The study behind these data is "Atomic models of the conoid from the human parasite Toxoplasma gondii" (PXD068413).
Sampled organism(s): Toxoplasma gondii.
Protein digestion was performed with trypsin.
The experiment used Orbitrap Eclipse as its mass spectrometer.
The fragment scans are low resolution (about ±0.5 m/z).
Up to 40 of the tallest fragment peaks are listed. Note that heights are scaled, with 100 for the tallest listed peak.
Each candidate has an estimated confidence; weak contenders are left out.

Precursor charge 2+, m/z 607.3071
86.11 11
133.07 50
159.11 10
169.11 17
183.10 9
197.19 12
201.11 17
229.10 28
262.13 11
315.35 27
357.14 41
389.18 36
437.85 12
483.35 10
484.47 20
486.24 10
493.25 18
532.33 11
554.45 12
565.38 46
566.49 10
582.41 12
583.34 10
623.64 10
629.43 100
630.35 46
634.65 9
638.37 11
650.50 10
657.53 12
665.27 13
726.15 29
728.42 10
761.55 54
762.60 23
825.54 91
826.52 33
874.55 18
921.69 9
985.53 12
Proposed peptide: VEC[+57.0215]PVPPM[+15.9949]LR
Match confidence: 99%
Elemental formula: C52H88N14O15S2; Intensity explained: 48%; Bond coverage: 5 of 9; Taxon: Toxoplasma gondii; Neutral mass: 1212.600 Da; Order not fixed by the main ion series: V1-E2, P7-R10
Annotation: imm(L/I) (86.11), a2 (201.11), b2 (229.10), y5++ (315.35), b3 (389.18), b4 (486.24), y8++ (493.25), y4 (532.33), y5 (629.43), y5 13C (630.35), y6 (728.42), y7 (825.54), y7 13C (826.52), y8 (985.53)